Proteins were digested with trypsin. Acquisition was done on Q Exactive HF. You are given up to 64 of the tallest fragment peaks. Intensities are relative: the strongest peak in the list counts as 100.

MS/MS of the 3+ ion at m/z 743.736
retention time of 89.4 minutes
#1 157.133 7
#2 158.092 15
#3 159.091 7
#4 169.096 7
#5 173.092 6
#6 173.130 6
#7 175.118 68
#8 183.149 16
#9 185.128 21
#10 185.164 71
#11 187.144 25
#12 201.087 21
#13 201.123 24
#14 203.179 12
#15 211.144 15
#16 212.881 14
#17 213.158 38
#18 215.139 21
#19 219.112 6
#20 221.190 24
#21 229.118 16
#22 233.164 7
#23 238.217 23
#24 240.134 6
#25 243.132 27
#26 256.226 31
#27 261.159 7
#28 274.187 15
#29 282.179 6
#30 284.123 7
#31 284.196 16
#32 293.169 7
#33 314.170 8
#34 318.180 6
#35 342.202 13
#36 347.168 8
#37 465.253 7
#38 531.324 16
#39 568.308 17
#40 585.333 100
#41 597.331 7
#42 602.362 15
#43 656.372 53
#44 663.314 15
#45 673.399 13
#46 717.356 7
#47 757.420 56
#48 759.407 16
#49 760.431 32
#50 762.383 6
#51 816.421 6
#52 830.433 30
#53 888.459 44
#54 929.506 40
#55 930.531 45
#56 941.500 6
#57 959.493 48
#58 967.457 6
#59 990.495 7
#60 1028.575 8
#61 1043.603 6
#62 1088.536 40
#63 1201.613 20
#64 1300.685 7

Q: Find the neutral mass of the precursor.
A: (m/z − 1.00728) × 3 = 2228.186 Da.

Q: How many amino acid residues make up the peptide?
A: 22 residues.

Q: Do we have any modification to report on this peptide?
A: Negative.

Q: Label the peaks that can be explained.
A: y5 at 585.33 | a2 at 185.16 | y1 at 175.12 | y7 at 757.42 | y6 at 656.37 | y9 at 959.49 | y8 at 888.46 | y10 at 1088.54 | b10 at 929.51 | b2 at 213.16 | b9 at 830.43 | internal-LE at 243.13 | internal-AE at 201.09 | internal-LE-CO at 215.14 | internal-LA at 185.13 | y11 at 1201.61 | y5-NH3 at 568.31 | b8 at 759.41 | internal-PL-CO at 183.15 | b3 at 284.20 | y1-NH3 at 158.09 | internal-PL at 211.14 | internal-VLE at 342.20 | internal-LEA at 314.17 | internal-AGAF at 347.17 | b11 at 1028.58 | internal-LA-CO at 157.13 | internal-AP at 169.10 | y5^2 at 293.17 | y12 at 1300.69 | internal-TA at 173.09 | internal-AF at 219.11 | internal-FAV at 318.18 | internal-APL at 282.18

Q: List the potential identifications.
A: LVAEAGAFAVVLEAMTAPLAER, probability 0.99

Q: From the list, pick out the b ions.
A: b2, b3, b8, b9, b10 and b11.